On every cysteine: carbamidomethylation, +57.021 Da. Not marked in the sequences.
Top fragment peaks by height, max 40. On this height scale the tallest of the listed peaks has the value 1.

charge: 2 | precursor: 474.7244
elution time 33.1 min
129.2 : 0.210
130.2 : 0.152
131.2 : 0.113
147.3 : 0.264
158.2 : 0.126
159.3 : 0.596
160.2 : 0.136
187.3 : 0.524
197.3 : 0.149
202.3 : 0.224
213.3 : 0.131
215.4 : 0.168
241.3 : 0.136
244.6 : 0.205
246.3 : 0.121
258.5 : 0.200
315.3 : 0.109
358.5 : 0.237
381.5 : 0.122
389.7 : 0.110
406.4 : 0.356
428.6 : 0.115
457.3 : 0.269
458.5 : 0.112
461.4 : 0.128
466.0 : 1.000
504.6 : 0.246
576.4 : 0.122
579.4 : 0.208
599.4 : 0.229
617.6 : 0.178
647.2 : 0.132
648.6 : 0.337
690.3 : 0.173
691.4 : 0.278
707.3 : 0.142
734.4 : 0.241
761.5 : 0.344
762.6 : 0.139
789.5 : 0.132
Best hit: QEDGICVK
P(correct): 95%
Chemical formula: C38H65N11O15S; Calculated mass: 947.4382 Da; Intensity explained: 28%; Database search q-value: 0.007; Stretches of unproven order: Q1-E2, G4-I5
Ions assigned:
129.2 : 0.210 (y1-H2O)
130.2 : 0.152 (unassigned)
131.2 : 0.113 (unassigned)
147.3 : 0.264 (y1)
158.2 : 0.126 (unassigned)
159.3 : 0.596 (unassigned)
160.2 : 0.136 (unassigned)
187.3 : 0.524 (unassigned)
197.3 : 0.149 (unassigned)
202.3 : 0.224 (unassigned)
213.3 : 0.131 (unassigned)
215.4 : 0.168 (unassigned)
241.3 : 0.136 (b2-NH3)
244.6 : 0.205 (unassigned)
246.3 : 0.121 (y2)
258.5 : 0.200 (unassigned)
315.3 : 0.109 (unassigned)
358.5 : 0.237 (unassigned)
381.5 : 0.122 (unassigned)
389.7 : 0.110 (unassigned)
406.4 : 0.356 (y3)
428.6 : 0.115 (unassigned)
457.3 : 0.269 (unassigned)
458.5 : 0.112 (unassigned)
461.4 : 0.128 (unassigned)
466.0 : 1.000 (precursor-H2O²⁺)
504.6 : 0.246 (unassigned)
576.4 : 0.122 (y5)
579.4 : 0.208 (unassigned)
599.4 : 0.229 (unassigned)
617.6 : 0.178 (unassigned)
647.2 : 0.132 (unassigned)
648.6 : 0.337 (unassigned)
690.3 : 0.173 (unassigned)
691.4 : 0.278 (y6)
707.3 : 0.142 (unassigned)
734.4 : 0.241 (unassigned)
761.5 : 0.344 (unassigned)
762.6 : 0.139 (unassigned)
789.5 : 0.132 (unassigned)

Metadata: This one is from Mus musculus. Conditions of this sample: material: retina; genotype: RhoP23H/WT heterozygous; health: retinitis pigmentosa model (autosomal dominant). Proteolysis was carried out with trypsin. The peptide ions were fragmented by HCD; the mass spectrometer was Orbitrap Fusion Lumos. Fragments were measured at unit resolution, so match them within 0.5 m/z.